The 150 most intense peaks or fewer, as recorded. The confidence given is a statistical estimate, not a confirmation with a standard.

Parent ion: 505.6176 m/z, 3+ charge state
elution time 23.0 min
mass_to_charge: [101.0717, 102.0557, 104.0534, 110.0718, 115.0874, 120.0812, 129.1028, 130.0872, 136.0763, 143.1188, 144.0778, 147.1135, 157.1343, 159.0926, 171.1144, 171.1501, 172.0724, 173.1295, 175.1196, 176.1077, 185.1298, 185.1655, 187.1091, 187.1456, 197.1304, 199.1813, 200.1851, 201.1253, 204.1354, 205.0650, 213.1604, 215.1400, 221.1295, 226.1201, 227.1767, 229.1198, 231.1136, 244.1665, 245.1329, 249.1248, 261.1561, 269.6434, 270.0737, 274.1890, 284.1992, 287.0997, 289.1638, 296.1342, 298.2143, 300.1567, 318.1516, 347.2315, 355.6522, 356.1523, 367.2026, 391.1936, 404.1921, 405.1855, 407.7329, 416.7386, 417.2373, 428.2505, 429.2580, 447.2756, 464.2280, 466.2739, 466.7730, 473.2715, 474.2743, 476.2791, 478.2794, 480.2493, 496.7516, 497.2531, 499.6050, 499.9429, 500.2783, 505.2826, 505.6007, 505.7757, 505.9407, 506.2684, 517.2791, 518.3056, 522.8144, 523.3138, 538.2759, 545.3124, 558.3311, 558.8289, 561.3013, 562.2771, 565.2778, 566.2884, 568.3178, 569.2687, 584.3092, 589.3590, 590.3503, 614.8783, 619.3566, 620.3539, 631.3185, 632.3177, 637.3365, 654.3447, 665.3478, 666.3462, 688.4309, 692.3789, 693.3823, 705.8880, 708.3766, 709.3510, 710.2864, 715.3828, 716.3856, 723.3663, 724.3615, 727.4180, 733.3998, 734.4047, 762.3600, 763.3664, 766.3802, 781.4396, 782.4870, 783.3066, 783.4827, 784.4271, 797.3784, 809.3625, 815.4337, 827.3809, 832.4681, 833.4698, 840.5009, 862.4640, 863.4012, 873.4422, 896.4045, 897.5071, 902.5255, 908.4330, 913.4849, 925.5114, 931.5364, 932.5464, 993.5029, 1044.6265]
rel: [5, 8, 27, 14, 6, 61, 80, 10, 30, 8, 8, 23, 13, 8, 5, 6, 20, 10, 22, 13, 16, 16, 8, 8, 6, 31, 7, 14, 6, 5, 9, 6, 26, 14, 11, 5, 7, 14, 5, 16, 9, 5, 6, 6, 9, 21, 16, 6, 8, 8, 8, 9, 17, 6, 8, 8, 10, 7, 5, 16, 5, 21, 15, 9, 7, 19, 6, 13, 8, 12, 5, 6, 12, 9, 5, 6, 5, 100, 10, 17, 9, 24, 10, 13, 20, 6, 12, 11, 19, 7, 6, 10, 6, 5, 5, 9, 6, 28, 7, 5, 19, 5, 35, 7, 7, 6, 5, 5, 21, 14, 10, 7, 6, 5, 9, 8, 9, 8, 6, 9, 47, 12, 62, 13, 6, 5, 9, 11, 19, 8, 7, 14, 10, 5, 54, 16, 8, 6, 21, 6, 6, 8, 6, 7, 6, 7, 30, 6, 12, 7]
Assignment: NGDIALVVNTASGKR
Certainty: 0.99
Competing matches: nothing close
PTMs: none; Error: +6.4 ppm; Matched intensity: 26%; Bond coverage: 11 of 14; Organism: Nitratidesulfovibrio vulgaris; Observed mass: 1513.831 Da; Residues whose order the peaks leave open: N1-G2, S12-K14
Peak identities:
| m/z | ion |
|---|---|
| 175.1196 | y1 |
| 447.2756 | y4 |
| 518.3056 | y5 |
| 619.3566 | y6 |
| 733.3998 | y7 |
| 367.2026 | y7 2+ |
| 832.4681 | y8 |
| 416.7386 | y8 2+ |
| 931.5364 | y9 |
| 466.2739 | y9 2+ |
| 1044.6265 | y10 |
| 522.8144 | y10 2+ |
| 558.3311 | y11 2+ |
| 614.8783 | y12 2+ |
| 172.0724 | b2 |
| 287.0997 | b3 |
| 584.3092 | b6 |
| 429.2580 | y4-H2O |
| 715.3828 | y7-H2O |
| 815.4337 | y8-NH3 |
| 407.7329 | y8-H2O 2+ |
| 692.3789 | y14-NH3 2+ |
| 270.0737 | b3-NH3 |
| 144.0778 | a2 |
| 499.9429 | precursor-NH3 3+ |
| 284.1992 | ALV internal |
| 298.2143 | IAL internal |
| 300.1567 | DIA internal |
| 417.2373 | y8 2+ isotope |
| 466.7730 | y9 2+ isotope |
| 500.2783 | precursor-NH3 3+ isotope |
| 523.3138 | y10 2+ isotope |
| 558.8289 | y11 2+ isotope |
| 734.4047 | y7 isotope |
| 833.4698 | y8 isotope |
| 932.5464 | y9 isotope |

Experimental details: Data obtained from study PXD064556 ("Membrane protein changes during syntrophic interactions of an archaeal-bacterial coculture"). The study covers Nitratidesulfovibrio vulgaris str. Hildenborough and Methanococcus maripaludis S2. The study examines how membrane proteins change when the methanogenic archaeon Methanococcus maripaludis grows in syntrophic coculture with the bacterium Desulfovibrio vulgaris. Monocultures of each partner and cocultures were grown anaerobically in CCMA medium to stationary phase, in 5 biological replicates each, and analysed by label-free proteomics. Experimental condition: material: whole cells; medium: CCMA medium, anaerobic, 37 °C; time: stationary phase. Digestion of the proteins employed trypsin. Fragmentation was carried out by HCD, with Orbitrap Exploris 480 as the instrument.